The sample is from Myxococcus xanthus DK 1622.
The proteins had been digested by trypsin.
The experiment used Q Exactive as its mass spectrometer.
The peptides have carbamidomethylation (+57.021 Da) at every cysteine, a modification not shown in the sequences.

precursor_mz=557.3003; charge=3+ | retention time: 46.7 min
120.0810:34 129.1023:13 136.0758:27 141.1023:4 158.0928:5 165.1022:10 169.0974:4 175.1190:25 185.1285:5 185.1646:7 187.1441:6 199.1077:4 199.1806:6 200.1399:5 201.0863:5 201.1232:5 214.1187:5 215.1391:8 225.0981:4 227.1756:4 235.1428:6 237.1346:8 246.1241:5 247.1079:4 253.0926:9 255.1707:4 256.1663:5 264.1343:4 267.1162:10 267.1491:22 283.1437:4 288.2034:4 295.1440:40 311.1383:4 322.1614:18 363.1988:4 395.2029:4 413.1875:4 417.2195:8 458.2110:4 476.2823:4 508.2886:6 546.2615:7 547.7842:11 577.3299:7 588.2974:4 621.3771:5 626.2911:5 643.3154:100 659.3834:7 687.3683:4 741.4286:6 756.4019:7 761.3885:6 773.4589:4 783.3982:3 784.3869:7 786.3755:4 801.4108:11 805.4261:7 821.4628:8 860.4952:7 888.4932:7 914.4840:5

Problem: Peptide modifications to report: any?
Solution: No modifications to list.

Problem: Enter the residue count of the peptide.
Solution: It has 15 residues.

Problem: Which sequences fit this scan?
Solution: ITGTTNVNLIPENQR
Probability correct: 99%

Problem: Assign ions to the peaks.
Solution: y1 = 175.1190, y3 = 417.2195, y4 = 546.2615, y5 = 643.3154, y5 2+ = 322.1614, y6 = 756.4019, b2 = 215.1391, b6 = 588.2974, b7 = 687.3683, b8 = 801.4108, b9 = 914.4840, y1-NH3 = 158.0928, y5-NH3 = 626.2911, b8-H2O = 783.3982, b8-NH3 = 784.3869, a2 = 187.1441

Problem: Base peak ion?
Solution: m/z 643.3154 represents y5, namely the last 5 residues (PENQR), charge 1+.

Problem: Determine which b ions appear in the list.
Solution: b2, b6, b7, b8 and b9.